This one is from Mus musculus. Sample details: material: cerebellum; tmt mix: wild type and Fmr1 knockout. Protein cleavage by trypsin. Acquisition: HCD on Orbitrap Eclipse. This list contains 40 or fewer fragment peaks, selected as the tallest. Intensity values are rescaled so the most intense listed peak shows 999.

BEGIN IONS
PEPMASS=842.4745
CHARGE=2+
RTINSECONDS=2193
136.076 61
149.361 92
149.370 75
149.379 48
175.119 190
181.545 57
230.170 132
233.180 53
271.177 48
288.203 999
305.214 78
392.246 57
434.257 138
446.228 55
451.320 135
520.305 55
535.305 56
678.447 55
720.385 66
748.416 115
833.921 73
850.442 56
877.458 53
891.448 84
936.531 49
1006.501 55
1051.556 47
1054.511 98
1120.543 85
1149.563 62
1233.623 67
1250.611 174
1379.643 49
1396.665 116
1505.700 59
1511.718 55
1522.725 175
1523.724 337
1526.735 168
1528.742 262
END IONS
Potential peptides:
* [+304.2071]-SQLDEENLK[+304.2071]	99%
PTMs: a TMTpro tag on the N-terminus and a TMTpro tag on K9; Chemical formula: C60[13C]14H124N14[15N]4O25; Theoretical neutral mass: 1682.9336 Da; Precursor error: +0.5 ppm; Matched intensity: 18%; Bonds covered: 8 of 8; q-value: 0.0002
Fragment assignments: y(1) (451.32) | y(3) (678.45) | y(5) (936.53) | y(6) (1051.56) | b(1) (392.25) | b(2) (520.31) | b(4) (748.42) | b(5) (877.46) | b(6) (1006.50) | b(7) (1120.54) | b(8) (1233.62) | intact tag (305.21)